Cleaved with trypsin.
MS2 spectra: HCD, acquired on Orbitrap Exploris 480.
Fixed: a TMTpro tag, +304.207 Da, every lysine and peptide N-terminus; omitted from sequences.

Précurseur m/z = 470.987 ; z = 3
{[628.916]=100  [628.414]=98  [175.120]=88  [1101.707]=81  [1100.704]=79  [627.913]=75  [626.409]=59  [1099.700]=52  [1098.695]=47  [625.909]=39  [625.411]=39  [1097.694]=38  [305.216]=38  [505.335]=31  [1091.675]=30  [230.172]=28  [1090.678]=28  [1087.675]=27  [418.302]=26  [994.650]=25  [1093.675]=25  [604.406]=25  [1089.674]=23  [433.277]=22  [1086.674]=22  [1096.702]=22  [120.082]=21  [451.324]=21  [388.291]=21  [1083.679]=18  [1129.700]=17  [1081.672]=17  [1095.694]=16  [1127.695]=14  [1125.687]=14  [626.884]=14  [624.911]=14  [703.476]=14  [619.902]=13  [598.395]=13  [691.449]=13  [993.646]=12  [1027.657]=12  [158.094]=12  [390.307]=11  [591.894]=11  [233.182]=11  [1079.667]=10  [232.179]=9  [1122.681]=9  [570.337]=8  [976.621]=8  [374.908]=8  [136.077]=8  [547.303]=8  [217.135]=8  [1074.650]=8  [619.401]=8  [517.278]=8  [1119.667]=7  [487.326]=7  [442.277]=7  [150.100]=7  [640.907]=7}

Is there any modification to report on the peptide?
No, none.

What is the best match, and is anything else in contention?
ISVVTKR 0.98

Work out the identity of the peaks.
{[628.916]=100 [?]  [628.414]=98 [?]  [175.120]=88 [y1]  [1101.707]=81 [?]  [1100.704]=79 [?]  [627.913]=75 [?]  [626.409]=59 [?]  [1099.700]=52 [?]  [1098.695]=47 [?]  [625.909]=39 [?]  [625.411]=39 [?]  [1097.694]=38 [?]  [305.216]=38 [cleaved tag]  [505.335]=31 [b2]  [1091.675]=30 [?]  [230.172]=28 [?]  [1090.678]=28 [?]  [1087.675]=27 [?]  [418.302]=26 [b1]  [994.650]=25 [?]  [1093.675]=25 [?]  [604.406]=25 [b3]  [1089.674]=23 [?]  [433.277]=22 [?]  [1086.674]=22 [?]  [1096.702]=22 [?]  [120.082]=21 [?]  [451.324]=21 [?]  [388.291]=21 [?]  [1083.679]=18 [?]  [1129.700]=17 [?]  [1081.672]=17 [?]  [1095.694]=16 [?]  [1127.695]=14 [?]  [1125.687]=14 [?]  [626.884]=14 [?]  [624.911]=14 [?]  [703.476]=14 [b4]  [619.902]=13 [?]  [598.395]=13 [?]  [691.449]=13 [y3-NH3]  [993.646]=12 [y6]  [1027.657]=12 [?]  [158.094]=12 [y1-NH3]  [390.307]=11 [a1]  [591.894]=11 [?]  [233.182]=11 [?]  [1079.667]=10 [?]  [232.179]=9 [?]  [1122.681]=9 [?]  [570.337]=8 [?]  [976.621]=8 [y6-NH3]  [374.908]=8 [?]  [136.077]=8 [?]  [547.303]=8 [?]  [217.135]=8 [?]  [1074.650]=8 [?]  [619.401]=8 [?]  [517.278]=8 [?]  [1119.667]=7 [?]  [487.326]=7 [b2-H2O]  [442.277]=7 [?]  [150.100]=7 [?]  [640.907]=7 [?]}

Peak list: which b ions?
b1, b2, b3 and b4.

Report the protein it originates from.
Active breakpoint cluster region-related protein (Abr, Q5SSL4), residues 649 to 655.

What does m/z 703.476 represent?
What appears at m/z 703.476 is b4, namely the first 4 residues (ISVV), charge 1+.